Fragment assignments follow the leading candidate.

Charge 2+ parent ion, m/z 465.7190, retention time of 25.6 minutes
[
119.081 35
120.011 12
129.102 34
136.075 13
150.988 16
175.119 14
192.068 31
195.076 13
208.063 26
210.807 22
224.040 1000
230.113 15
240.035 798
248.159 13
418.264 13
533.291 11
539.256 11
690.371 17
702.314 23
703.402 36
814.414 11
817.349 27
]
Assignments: imm Y at 136.075, y1+ at 175.119, y4+ at 539.256, y5+ at 702.314, y6+ at 817.349
First choice: IDYNSYR (0.90)
Elemental formula: C41H59N11O14; Error: -0.9 ppm; Intensity explained: 4%; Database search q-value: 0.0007; Precursor neutral mass: 929.423 Da

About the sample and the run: Protein cleavage by trypsin. The instrument used was Q Exactive HF.